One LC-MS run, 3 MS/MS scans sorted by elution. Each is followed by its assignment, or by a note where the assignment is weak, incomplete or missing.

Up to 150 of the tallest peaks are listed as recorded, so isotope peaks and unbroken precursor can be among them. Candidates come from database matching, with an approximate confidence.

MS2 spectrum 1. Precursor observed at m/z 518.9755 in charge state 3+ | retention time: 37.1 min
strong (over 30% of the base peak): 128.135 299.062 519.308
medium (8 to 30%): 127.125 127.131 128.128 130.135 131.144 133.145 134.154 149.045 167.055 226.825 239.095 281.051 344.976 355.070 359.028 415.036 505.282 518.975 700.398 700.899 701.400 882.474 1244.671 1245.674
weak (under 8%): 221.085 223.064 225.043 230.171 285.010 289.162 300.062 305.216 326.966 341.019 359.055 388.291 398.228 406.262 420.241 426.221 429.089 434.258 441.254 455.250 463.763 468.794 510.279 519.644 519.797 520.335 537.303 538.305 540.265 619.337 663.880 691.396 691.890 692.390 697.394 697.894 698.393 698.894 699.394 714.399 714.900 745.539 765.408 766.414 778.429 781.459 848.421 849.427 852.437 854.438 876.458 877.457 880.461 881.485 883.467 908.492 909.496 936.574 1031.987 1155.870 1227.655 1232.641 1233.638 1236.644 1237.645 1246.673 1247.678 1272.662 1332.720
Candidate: no confident match

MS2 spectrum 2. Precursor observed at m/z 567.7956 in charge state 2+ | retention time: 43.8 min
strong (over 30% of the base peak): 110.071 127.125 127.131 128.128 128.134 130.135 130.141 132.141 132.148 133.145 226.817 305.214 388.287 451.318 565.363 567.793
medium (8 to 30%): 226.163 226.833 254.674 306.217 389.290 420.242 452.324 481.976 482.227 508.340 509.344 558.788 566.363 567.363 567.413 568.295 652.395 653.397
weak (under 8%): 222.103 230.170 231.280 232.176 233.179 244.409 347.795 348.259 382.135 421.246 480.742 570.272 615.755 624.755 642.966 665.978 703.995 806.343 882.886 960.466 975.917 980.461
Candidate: unknown

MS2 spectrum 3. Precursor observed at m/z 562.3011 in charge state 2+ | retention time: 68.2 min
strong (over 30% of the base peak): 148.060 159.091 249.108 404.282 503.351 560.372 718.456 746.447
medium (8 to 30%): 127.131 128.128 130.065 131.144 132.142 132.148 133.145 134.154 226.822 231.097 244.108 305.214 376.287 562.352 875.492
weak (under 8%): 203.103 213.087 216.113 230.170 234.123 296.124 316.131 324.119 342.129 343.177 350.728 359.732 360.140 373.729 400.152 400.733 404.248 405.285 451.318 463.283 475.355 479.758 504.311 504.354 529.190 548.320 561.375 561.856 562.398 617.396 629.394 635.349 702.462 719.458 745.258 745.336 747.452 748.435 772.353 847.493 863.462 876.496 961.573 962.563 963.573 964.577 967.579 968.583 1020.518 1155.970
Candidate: [+304.2071]-VVGWETE
Conf.: 90%
Ion assignments:
m/z 127.131: reporter ion
m/z 128.128: reporter ion
m/z 131.144: reporter ion
m/z 132.142: reporter ion
m/z 132.148: reporter ion
m/z 133.145: reporter ion
m/z 134.154: reporter ion
m/z 148.060: y1
m/z 159.091: Imm-W
m/z 216.113: internal GW-CO
m/z 231.097: y2-H2O
m/z 244.108: internal GW
m/z 249.108: y2
m/z 305.214: tag ion
m/z 316.131: internal WE
m/z 343.177: internal VGW
m/z 360.140: y3-H2O
m/z 376.287: a1
m/z 404.282: b1
m/z 405.285: b1 iso1
m/z 475.355: a2
m/z 503.351: b2
m/z 504.354: b2 iso1
m/z 560.372: b3
m/z 561.375: b3 iso1
m/z 718.456: a4
m/z 719.458: a4 iso1
m/z 746.447: b4
m/z 747.452: b4 iso1
m/z 847.493: a5
m/z 875.492: b5
m/z 876.496: b5 iso1

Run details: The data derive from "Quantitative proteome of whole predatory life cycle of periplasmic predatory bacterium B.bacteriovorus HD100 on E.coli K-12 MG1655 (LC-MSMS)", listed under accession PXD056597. Organism: Bdellovibrio bacteriovorus HD100. Recorded for this sample: strain: HD100 and K-12 MG1655; material: cell pellet; genotype: wild type; medium: Ca/HEPES buffer. Proteolytic enzyme: trypsin. The peptides were measured on Orbitrap Fusion Lumos.